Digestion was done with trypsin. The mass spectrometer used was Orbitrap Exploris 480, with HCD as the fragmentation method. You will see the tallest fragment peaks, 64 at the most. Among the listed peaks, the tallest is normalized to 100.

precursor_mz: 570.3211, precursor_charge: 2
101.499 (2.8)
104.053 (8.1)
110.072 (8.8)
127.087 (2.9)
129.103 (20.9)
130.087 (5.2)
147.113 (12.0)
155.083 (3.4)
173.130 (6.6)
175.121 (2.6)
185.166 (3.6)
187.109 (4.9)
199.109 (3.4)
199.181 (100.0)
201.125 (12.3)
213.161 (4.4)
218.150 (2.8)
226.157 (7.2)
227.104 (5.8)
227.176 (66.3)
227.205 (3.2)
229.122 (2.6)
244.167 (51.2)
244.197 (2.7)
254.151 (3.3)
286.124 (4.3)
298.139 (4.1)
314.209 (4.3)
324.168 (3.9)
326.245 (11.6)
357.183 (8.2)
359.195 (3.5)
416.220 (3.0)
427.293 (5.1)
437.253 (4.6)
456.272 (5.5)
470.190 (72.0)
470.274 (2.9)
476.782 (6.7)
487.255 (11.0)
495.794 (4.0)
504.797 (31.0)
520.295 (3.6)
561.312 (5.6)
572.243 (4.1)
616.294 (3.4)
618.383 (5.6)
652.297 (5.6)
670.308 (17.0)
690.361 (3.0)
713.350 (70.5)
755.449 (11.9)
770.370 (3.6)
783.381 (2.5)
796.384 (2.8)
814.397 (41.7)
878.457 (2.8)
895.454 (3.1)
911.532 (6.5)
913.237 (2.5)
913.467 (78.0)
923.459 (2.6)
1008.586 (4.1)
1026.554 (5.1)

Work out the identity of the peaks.
129.103 (y1-H2O); 130.087 (y1-NH3); 147.113 (y1); 173.130 (internal VT-CO); 185.166 (internal IV-CO); 199.109 (internal TP); 199.181 (a2); 201.125 (internal VT); 213.161 (internal IV); 226.157 (y2-H2O); 227.104 (internal PE); 227.176 (b2); 244.167 (y2); 298.139 (internal PEA); 314.209 (internal IVT); 326.245 (b3); 359.195 (y3); 416.220 (y4); 427.293 (b4); 470.190 (internal PEAGD); 487.255 (y5); 561.312 (precursor-H2O(2+)); 616.294 (y6); 713.350 (y7); 796.384 (y8-H2O); 814.397 (y8); 895.454 (y9-H2O); 913.467 (y9); 1026.554 (y10)

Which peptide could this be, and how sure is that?
IIVTPEAGDPK (confidence 0.99)

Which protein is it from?
DNA-directed RNA polymerase subunit beta' (rpoC, A0A4P6HIE3, Solidesulfovibrio carbinolicus), residues 1165 to 1175.

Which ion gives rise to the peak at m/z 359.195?
Assignment for m/z 359.195: y3, i.e. the last 3 residues (DPK), charge 1+.

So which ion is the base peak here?
m/z 199.181 is a2: the first 2 residues (II), charge 1+, minus CO.

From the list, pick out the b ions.
b2, b3 and b4.